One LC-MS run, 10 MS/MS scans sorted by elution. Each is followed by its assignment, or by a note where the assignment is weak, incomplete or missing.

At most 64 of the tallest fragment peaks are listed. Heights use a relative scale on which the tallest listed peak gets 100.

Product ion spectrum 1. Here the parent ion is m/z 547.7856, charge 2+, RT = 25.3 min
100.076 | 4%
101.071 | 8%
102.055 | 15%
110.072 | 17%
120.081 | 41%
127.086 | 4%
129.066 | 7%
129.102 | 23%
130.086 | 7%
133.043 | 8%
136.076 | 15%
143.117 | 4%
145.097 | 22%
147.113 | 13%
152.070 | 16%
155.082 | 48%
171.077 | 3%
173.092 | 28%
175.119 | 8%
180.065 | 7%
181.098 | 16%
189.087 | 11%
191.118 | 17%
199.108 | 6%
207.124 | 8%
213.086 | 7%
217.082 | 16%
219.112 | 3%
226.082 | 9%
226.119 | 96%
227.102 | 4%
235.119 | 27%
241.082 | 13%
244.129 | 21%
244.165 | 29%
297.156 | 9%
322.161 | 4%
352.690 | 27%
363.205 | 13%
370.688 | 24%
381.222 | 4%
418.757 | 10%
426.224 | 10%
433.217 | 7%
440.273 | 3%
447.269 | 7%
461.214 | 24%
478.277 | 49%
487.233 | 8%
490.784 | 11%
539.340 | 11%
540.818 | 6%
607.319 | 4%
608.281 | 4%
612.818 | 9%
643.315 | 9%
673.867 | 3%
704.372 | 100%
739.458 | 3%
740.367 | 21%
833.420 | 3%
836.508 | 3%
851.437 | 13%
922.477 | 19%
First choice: ATAFPEPHPK - 0.99
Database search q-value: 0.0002; Species: Mus musculus; Stretches of unproven order: A1-T2
Labelled peaks: y1 = 147.113, y2 = 244.165, y3 = 381.222, y4 = 478.277, y5 = 607.319, y6 = 704.372, y6 2+ = 352.690, y7 = 851.437, y7 2+ = 426.224, y8 = 922.477, b2 = 173.092, b3 = 244.129, y1-H2O = 129.102, y1-NH3 = 130.086, b2-H2O = 155.082, b3-H2O = 226.119, a2 = 145.097, int AF-CO = 191.118, int PE-CO = 199.108, int PH-CO = 207.124, int AF = 219.112, int PE = 227.102, int PH = 235.119, int PEPH = 461.214, Imm-E = 102.055, Imm-H = 110.072, Imm-F = 120.081

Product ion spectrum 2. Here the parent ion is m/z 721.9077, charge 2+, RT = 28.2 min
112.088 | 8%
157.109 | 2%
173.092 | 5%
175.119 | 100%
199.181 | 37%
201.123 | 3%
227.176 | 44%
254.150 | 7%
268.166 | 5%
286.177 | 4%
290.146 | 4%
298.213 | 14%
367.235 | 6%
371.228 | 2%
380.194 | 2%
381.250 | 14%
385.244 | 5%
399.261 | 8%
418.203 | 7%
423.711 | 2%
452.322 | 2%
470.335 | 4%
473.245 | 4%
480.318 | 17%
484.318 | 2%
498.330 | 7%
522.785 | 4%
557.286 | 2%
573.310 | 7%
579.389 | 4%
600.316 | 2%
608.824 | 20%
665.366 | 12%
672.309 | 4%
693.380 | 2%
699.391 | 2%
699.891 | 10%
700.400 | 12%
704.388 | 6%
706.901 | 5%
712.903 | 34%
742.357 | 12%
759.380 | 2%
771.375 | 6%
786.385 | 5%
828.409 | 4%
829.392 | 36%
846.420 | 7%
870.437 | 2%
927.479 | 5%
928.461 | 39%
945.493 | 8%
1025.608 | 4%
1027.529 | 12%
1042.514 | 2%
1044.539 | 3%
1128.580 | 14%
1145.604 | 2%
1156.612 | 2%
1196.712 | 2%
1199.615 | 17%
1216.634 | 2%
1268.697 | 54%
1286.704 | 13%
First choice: LLATVVSGQRQDR - 0.99
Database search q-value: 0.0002; Stretches of unproven order: G8-R10
Labelled peaks: y1 = 175.119, y2 = 290.146, y3 = 418.203, y6 = 759.380, y6 2+ = 380.194, y7 = 846.420, y7 2+ = 423.711, y8 = 945.493, y8 2+ = 473.245, y9 = 1044.539, y9 2+ = 522.785, y10 = 1145.604, y10 2+ = 573.310, y11 = 1216.634, y11 2+ = 608.824, y12 2+ = 665.366, b2 = 227.176, b3 = 298.213, b4 = 399.261, b5 = 498.330, b10 = 1025.608, b12 = 1268.697, y1-H2O = 157.109, y4-NH3 = 557.286, y6-NH3 = 742.357, y7-H2O = 828.409, y7-NH3 = 829.392, y8-H2O = 927.479, y8-NH3 = 928.461, y9-NH3 = 1027.529, y10-NH3 = 1128.580, y11-NH3 = 1199.615, y11-NH3 2+ = 600.316, b4-H2O = 381.250, b5-H2O = 480.318, b6-H2O = 579.389, a2 = 199.181, a5 = 470.335, prec-H2O 2+ = 712.903, int AT = 173.092, int TV = 201.123, int LAT-H2O = 268.166, int LAT = 286.177, int ATVV = 371.228, int LATV = 385.244, Imm-R-NH3 = 112.088

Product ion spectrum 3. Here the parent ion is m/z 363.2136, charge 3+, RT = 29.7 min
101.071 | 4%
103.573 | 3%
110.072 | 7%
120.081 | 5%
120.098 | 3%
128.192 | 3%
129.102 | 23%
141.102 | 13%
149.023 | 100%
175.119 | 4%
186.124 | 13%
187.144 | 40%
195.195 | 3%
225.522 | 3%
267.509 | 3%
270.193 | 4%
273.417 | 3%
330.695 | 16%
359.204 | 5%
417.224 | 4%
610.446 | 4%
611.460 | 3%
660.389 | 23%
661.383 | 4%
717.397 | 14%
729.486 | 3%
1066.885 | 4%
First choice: IRTTTSGVPR - 0.55
Labelled peaks: y1 = 175.119, b2 = 270.193, b3 2+ = 186.124, b7 = 717.397, b7 2+ = 359.204

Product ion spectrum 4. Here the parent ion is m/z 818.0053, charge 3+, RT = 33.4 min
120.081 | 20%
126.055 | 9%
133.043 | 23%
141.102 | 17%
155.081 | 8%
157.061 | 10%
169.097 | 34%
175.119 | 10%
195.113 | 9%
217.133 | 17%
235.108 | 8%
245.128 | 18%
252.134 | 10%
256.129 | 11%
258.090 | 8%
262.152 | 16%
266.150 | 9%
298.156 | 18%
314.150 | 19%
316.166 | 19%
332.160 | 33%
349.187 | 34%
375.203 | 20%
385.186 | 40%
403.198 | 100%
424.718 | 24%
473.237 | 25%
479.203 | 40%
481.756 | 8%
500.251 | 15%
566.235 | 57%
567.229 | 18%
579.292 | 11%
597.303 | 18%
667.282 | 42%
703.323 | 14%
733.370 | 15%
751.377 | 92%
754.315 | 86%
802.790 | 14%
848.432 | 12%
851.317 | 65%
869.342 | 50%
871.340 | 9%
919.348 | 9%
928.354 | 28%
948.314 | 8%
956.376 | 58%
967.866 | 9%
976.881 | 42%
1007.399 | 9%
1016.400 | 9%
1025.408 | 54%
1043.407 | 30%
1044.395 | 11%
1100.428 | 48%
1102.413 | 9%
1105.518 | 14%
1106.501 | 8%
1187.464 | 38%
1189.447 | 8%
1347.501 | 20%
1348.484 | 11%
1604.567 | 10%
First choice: APFSPPPGPPC(cam)C(cam)SGSSDSTSGC(cam)SR - 0.95
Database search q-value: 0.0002; Species: Mus musculus; Stretches of unproven order: A1-P2, P7-G8, P10-C11, G21-C22
Labelled peaks: y1 = 175.119, y2 = 262.152, y4 = 479.203, y5 = 566.235, y6 = 667.282, y7 = 754.315, y8 = 869.342, y9 = 956.376, y10 = 1043.407, y11 = 1100.428, y12 = 1187.464, y13 = 1347.501, y15 = 1604.567, y15 2+ = 802.790, y16 2+ = 851.317, y18 2+ = 928.354, y19 2+ = 976.881, y20 2+ = 1025.408, b2 = 169.097, b3 = 316.166, b4 = 403.198, b5 = 500.251, b6 = 597.303, b8 = 751.377, b9 = 848.432, b11 = 1105.518, y2-NH3 = 245.128, y18-H2O 2+ = 919.348, y20-H2O 2+ = 1016.400, b3-H2O = 298.156, b4-H2O = 385.186, b6-H2O = 579.292, b8-H2O = 733.370, a2 = 141.102, a4 = 375.203, int PG = 155.081, int PP = 195.113, int FS = 235.108, int PPG = 252.134, int PC(cam) = 258.090, int PFS-H2O = 314.150, int PFS = 332.160, int PPPG = 349.187, Imm-F = 120.081, Imm-C(cam) = 133.043

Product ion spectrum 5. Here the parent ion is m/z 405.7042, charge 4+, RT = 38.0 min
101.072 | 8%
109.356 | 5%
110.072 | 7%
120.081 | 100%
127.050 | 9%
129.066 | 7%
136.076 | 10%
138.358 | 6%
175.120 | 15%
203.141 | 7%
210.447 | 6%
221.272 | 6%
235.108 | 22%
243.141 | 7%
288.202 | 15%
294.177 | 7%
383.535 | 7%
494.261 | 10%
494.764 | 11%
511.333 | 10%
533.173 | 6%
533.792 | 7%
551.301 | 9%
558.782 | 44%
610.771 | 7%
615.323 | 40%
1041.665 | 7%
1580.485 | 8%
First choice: AGDFLENHYRELR - 0.99
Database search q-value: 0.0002; Species: Bos taurus; Stretches of unproven order: A1-G2, D3-F4, N7-E11
Labelled peaks: y1 = 175.120, y2 = 288.202, y7 2+ = 494.261, y8 2+ = 558.782, y9 2+ = 615.323, b2 = 129.066, a2 = 101.072, Imm-H = 110.072, Imm-F = 120.081, Imm-Y = 136.076, y7 2+ 13C = 494.764

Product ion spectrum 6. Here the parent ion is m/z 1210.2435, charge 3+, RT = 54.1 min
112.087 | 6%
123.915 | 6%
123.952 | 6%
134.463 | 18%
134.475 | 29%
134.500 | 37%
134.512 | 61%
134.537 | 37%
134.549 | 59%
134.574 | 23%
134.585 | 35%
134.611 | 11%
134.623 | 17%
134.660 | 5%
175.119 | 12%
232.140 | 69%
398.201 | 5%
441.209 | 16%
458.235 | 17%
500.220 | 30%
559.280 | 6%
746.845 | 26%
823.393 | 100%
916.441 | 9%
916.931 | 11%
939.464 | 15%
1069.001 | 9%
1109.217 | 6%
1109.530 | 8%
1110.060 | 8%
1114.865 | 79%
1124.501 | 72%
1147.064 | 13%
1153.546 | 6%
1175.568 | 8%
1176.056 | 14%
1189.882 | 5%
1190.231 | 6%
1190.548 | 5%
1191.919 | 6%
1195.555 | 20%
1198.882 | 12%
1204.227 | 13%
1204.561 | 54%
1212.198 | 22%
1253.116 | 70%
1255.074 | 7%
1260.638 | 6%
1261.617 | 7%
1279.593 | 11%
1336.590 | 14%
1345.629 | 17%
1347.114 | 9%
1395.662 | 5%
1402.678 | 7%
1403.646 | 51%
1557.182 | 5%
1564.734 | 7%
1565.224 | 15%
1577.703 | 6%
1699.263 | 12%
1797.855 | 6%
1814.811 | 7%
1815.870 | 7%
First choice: GNDGRPTQLPNEVNSAFPLERPDWDYTTPEGR - 0.90
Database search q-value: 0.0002; Stretches of unproven order: G1-R5, P6-L9, P10-E12, V13-F17, P18-E20, P22-D23, W24-D25, Y26-T27, P29-E30
Labelled peaks: y1 = 175.119, y2 = 232.140, y4 = 458.235, y5 = 559.280, y7 = 823.393, y9 = 1124.501, y11 = 1336.590, y12 2+ = 746.845, y15 2+ = 916.441, y20 2+ = 1175.568, y23 2+ = 1345.629, y27 2+ = 1565.224, b5 = 500.220, b9 = 939.464, b12 = 1279.593, b17 = 1797.855, b20 2+ = 1069.001, b21 2+ = 1147.064, b23 2+ = 1253.116, b25 2+ = 1403.646, b30 2+ = 1699.263, y4-NH3 = 441.209, y15-NH3 = 1814.811, b12-H2O = 1261.617, b28-NH3 2+ = 1577.703, prec-H2O 3+ = 1204.227, prec-NH3 3+ = 1204.561, Imm-R-NH3 = 112.087

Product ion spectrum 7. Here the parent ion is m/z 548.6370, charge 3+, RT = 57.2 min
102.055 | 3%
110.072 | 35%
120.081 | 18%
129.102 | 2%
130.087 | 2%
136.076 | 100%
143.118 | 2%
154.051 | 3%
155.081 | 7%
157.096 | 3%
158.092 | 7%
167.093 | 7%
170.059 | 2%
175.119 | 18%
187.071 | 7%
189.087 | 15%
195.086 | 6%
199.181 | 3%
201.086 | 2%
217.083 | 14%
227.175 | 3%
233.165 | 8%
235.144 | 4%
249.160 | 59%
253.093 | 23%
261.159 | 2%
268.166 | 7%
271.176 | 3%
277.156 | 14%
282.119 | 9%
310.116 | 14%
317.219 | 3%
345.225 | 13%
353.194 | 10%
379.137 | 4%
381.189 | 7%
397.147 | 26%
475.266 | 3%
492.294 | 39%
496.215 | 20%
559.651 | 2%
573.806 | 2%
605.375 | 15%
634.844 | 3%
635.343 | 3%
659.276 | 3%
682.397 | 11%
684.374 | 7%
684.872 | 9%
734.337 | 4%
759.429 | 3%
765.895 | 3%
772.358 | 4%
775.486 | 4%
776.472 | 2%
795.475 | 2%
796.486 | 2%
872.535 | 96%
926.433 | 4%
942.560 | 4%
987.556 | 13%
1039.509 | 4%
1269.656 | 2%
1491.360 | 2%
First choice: LYVSGHDPGLIFGIR - 0.99
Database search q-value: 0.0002; Stretches of unproven order: S4-H6, G13-I14
Labelled peaks: y1 = 175.119, y3 = 345.225, y4 = 492.294, y5 = 605.375, y7 = 775.486, y8 = 872.535, y9 = 987.556, y12 2+ = 634.844, y13 2+ = 684.374, y14 2+ = 765.895, b2 = 277.156, b7 = 772.358, b9 = 926.433, b10 = 1039.509, y1-NH3 = 158.092, y2-NH3 = 271.176, y4-NH3 = 475.266, a2 = 249.160, int PG = 155.081, int GH-CO = 167.093, int GH = 195.086, int LI-CO = 199.181, int LI = 227.175, int IF-CO = 233.165, int HD = 253.093, int IF = 261.159, int PGL = 268.166, int SGH = 282.119, int GHD = 310.116, int VSGH = 381.189, int SGHD = 397.147, Imm-H = 110.072, Imm-F = 120.081, Imm-Y = 136.076, y12 2+ 13C = 635.343, y13 2+ 13C = 684.872

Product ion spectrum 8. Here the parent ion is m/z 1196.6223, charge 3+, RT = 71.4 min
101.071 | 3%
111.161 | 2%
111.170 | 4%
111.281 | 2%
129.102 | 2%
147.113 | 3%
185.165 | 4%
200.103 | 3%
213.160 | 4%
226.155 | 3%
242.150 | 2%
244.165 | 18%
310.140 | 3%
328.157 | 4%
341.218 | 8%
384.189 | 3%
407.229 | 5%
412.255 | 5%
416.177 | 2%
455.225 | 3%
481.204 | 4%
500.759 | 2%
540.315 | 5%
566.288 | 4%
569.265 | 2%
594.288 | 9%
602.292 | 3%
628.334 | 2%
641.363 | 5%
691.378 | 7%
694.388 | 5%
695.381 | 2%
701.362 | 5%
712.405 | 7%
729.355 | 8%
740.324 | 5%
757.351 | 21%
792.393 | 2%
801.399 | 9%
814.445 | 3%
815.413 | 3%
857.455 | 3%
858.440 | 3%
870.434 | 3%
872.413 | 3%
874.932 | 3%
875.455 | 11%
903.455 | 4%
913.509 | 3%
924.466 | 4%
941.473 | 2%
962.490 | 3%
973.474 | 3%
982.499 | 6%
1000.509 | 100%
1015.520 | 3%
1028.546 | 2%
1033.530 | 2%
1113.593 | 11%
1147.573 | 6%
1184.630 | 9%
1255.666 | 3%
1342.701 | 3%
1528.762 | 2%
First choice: VIQAQTAYSANPASQAFVLVDASAALPPDGNLYPK - 0.99
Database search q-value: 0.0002; Species: Mus musculus; Stretches of unproven order: V1-I2, P12-V20, D21-A22, P28-D29, G30-L32
Labelled peaks: y1 = 147.113, y2 = 244.165, y3 = 407.229, y6 = 691.378, y8 = 903.455, y9 = 1000.509, y9 2+ = 500.759, y10 = 1113.593, y11 = 1184.630, y12 = 1255.666, y12 2+ = 628.334, y13 = 1342.701, y15 = 1528.762, b2 = 213.160, b3 = 341.218, b4 = 412.255, b5 = 540.315, b6 = 641.363, b7 = 712.405, b8 = 875.455, b9 = 962.490, b10 = 1033.530, b11 = 1147.573, y1-H2O = 129.102, y2-H2O = 226.155, y9-H2O = 982.499, b7-H2O = 694.388, b8-H2O = 857.455, b8-NH3 = 858.440, b10-H2O = 1015.520, a2 = 185.165, int QA = 200.103, int IQ = 242.150, int PPD = 310.140, int PASQ = 384.189, int PASQA = 455.225, int PPDGN = 481.204, int PPDGNL = 594.288, int PASQAF = 602.292, Imm-Q = 101.071

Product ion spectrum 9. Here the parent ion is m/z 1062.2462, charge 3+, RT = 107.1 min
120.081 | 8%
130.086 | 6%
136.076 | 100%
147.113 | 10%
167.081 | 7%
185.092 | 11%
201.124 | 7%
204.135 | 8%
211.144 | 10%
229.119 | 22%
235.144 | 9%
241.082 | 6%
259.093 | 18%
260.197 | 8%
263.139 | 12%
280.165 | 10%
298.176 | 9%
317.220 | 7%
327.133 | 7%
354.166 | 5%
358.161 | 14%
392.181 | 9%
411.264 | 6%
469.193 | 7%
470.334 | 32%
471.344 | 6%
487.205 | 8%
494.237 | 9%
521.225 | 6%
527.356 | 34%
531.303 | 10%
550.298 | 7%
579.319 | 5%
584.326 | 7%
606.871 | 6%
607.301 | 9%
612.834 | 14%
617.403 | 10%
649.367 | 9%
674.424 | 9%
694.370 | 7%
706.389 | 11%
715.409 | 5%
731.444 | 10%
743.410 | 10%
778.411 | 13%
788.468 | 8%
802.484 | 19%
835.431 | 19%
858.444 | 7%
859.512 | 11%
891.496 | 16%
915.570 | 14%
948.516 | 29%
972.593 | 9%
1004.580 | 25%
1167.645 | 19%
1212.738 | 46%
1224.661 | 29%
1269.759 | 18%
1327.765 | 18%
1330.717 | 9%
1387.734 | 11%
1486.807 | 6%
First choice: not identified

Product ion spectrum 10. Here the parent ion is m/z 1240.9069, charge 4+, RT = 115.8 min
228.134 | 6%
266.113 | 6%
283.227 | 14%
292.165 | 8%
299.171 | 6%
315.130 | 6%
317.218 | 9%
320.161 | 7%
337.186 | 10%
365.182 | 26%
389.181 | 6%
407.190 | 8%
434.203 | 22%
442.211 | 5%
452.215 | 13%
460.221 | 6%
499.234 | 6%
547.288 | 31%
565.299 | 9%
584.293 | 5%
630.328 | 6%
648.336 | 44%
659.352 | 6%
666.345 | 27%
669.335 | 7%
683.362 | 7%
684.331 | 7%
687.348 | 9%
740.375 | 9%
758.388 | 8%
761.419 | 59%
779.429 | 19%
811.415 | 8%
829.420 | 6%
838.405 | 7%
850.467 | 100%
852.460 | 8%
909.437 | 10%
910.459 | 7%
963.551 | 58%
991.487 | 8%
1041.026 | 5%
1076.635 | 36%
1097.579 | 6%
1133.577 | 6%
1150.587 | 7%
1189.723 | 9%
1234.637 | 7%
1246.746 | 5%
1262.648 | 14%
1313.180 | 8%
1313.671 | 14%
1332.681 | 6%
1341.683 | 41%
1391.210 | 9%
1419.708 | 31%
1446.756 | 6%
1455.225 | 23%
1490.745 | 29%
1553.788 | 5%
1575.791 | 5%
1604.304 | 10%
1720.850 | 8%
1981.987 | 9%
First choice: unidentified

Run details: Species listed for the study: Homo sapiens and Mus musculus. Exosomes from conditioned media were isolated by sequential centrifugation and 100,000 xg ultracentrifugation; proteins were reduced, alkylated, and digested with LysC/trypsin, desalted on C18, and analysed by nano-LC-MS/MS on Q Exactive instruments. Sample conditions: strain: AsPC-1 (pancreatic cancer cell line); material: exosomes from cell culture supernatant; extract: sequential ultracentrifugation, tryptic digest. Proteolysis: trypsin. The experiment used HCD for fragmentation.